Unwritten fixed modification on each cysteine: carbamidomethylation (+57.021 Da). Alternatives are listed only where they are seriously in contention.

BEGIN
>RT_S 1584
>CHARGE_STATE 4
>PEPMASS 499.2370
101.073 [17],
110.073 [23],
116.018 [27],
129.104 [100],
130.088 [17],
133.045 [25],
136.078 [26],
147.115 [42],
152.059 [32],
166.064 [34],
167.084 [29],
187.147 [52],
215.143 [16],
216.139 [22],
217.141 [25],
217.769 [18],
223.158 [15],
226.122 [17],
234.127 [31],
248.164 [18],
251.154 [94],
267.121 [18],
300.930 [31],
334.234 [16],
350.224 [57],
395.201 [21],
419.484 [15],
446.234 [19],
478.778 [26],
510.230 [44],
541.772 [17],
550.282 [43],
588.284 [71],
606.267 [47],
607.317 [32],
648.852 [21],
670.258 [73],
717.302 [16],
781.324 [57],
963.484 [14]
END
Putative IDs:
- IHVYSKPNCPQCDM[Oxidation]TK: 99%
Modified residues: oxidation on M14; Theoretical neutral mass: 1992.8856 Da; Error: +16.7 ppm; Share of listed intensity explained: 53%; Cleavages seen: 8 of 15; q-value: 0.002; Neutral mass: 1992.919 Da; Residues whose order the peaks leave open: I1-H2, Y4-C9, P10-Q11
Fragment annotation:
101.073  imm Q
110.073  imm H
129.104  y1-H2O
130.088  y1-NH3
133.045  imm C(cam)
136.078  imm Y
147.115  y1
223.158  a2
248.164  y2
251.154  b2
350.224  b3
395.201  y3
446.234  y4-CH4SO
510.230  y4
541.772  b9-NH3²⁺
550.282  b9²⁺
606.267  y5-CH4SO
670.258  y5

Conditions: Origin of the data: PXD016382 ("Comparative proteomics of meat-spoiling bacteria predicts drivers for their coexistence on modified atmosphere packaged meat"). Proteolytic enzyme: trypsin. The instrument was Q Exactive HF-X, and the fragmentation method was HCD.